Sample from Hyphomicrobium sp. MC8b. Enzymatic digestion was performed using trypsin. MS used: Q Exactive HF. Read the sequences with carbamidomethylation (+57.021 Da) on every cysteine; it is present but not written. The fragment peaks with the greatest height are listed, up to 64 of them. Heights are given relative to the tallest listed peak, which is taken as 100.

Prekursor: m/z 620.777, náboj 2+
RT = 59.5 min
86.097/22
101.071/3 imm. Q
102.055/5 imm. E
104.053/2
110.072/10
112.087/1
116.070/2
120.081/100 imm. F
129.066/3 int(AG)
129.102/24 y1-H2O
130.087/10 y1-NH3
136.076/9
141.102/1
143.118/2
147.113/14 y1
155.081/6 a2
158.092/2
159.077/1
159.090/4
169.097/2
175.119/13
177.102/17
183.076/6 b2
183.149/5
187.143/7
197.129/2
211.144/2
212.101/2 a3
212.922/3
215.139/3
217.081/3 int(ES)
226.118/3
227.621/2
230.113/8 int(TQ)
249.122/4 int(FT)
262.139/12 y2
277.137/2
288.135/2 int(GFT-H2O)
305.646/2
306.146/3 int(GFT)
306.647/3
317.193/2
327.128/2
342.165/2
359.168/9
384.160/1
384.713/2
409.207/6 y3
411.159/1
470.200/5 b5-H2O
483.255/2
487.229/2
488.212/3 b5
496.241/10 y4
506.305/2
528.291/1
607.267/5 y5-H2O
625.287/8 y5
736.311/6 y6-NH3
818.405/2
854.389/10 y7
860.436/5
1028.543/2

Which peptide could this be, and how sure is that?
1) (pyro)-QAGFTQESFDK: very high

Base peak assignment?
The ion at m/z 120.081 is imm. F, corresponding to the immonium ion of phenylalanine.

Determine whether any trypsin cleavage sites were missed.
It has none.

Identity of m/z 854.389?
m/z 854.389 is y7: the last 7 residues (TQESFDK), charge 1+.

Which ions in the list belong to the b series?
b2 and b5.